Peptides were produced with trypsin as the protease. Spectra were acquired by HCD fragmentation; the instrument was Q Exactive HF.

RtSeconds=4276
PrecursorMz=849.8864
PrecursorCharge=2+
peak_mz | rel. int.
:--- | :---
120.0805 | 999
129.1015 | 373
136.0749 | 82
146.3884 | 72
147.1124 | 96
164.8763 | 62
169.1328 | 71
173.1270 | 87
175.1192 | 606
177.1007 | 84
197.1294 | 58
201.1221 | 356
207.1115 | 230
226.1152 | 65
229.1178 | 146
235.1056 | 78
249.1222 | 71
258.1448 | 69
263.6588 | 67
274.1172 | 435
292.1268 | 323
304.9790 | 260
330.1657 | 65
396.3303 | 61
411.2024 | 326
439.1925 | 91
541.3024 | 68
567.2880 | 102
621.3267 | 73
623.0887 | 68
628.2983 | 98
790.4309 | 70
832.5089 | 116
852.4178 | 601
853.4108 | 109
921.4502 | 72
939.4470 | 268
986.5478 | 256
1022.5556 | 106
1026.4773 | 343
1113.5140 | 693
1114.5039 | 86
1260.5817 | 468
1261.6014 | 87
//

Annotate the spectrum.
175.12 is y1 +R, 567.29 is y5, 852.42 is y8 +PST, 939.45 is y9 +S, 1026.48 is y10 +S, 1113.51 is y11 +S, 1260.58 is y12 +F, 235.11 is b2 +FS, 292.13 is b3 +G, 439.19 is b4 +F, 921.45 is y9-H2O, 274.12 is b3-H2O, 207.11 is a2, 411.20 is a4, 120.08 is Imm-F

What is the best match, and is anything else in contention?
1) FSGFFSSSPSTSAFSR	very strong

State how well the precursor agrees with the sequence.
The deviation from the calculated m/z of 849.8916 is -6.1 ppm.